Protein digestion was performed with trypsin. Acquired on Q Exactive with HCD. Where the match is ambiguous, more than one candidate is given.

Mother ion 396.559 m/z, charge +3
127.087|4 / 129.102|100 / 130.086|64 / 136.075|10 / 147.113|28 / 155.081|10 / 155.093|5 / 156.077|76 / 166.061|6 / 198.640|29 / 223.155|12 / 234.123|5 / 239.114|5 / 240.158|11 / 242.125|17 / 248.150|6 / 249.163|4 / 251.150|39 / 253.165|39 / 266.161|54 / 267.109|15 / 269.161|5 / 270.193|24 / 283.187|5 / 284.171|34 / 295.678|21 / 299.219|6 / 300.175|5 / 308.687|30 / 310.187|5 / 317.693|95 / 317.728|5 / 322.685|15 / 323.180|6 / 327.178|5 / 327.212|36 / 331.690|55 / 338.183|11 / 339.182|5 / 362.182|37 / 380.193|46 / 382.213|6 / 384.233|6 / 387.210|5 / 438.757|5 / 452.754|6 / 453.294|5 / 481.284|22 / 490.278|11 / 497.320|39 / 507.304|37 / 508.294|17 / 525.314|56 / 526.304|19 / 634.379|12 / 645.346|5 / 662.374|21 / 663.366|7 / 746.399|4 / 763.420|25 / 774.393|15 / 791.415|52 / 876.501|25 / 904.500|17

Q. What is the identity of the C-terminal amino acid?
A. Lysine, written K.

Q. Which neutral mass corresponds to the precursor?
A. Neutral mass = 3 × (m/z − 1.00728) = 1186.655 Da.

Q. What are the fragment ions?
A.
147.113,y1 +K
284.171,y2 +H
270.193,b2 +IR
327.212,b3 +G
525.314,b5 +PT
662.374,b6 +H
331.690,b6++
791.415,b7 +E
904.500,b8 +L
452.754,b8++
129.102,y1-H2O
130.086,y1-NH3
266.161,y2-H2O
746.399,y6-H2O
253.165,b2-NH3
127.087,b2-NH3++
310.187,b3-NH3
507.304,b5-H2O
645.346,b6-NH3
322.685,b6-H2O++
323.180,b6-NH3++
774.393,b7-NH3
387.210,b7-H2O++
299.219,a3
497.320,a5
634.379,a6
763.420,a7
876.501,a8
155.081,internal GP
223.155,internal LH-CO
239.114,internal TH
251.150,internal LH
267.109,internal HE
362.182,internal HEL-H2O
380.193,internal HEL

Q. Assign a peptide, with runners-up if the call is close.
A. IRGPTHELHK
Reliability: 99%

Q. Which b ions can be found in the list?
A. b2, b3, b5, b6, b7 and b8.

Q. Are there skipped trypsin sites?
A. 1 found, after R2.